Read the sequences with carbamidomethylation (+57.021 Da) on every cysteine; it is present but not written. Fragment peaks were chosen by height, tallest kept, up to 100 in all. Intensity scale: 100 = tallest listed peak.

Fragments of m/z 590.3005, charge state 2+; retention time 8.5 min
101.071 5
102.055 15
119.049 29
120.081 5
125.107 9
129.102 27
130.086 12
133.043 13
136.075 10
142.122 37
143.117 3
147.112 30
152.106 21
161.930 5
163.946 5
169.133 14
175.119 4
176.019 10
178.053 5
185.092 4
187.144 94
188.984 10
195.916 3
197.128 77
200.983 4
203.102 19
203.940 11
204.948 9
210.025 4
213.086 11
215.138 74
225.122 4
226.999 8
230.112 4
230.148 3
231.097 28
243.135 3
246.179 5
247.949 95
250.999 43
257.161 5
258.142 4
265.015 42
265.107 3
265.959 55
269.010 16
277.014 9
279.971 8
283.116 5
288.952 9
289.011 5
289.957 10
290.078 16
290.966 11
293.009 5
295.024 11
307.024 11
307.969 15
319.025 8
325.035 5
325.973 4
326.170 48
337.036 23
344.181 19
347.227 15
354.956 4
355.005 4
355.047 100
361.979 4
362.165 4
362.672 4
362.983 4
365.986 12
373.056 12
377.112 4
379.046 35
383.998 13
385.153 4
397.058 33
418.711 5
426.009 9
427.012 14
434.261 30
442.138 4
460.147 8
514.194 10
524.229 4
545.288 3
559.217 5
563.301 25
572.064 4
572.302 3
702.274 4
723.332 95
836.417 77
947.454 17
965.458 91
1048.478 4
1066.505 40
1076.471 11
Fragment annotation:
y1: 147.112
y2: 246.179
y3: 347.227
y4: 434.261
y5: 563.301
y6: 723.332
y6 2+: 362.165
y7: 836.417
y7 2+: 418.711
y8: 965.458
y9: 1066.505
b2: 215.138
b3: 344.181
y1-H2O: 129.102
y1-NH3: 130.086
y5-H2O: 545.288
y8-H2O: 947.454
b2-H2O: 197.128
b3-H2O: 326.170
a2: 187.144
int. TE-CO: 203.102
int. TE-H2O: 213.086
int. EI-H2O: 225.122
int. TE: 231.097
int. EI: 243.135
int. CE: 290.078
int. CES: 377.112
Imm-E: 102.055
Imm-C(cam): 133.043
Putative peptide: LTEICESTVK
Confidence: 99%
Alternatives: none found
Modifications: only the fixed ones; Precursor mass error: +1.0 ppm; Backbone bonds with an ion: 9 of 9; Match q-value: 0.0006; Species: Dictyostelium discoideum; Observed mass: 1178.586 Da; Order not fixed by the main ion series: none

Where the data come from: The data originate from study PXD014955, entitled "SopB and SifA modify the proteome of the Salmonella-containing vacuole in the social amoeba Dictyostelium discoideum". Species listed for the study: Dictyostelium discoideum and Salmonella enterica subsp. enterica serovar Typhimurium str. 14028S. Recorded for this sample: fraction: gel slice 1. Digestion of the proteins employed trypsin. The measurements used Q Exactive as the mass spectrometer and HCD for fragmentation.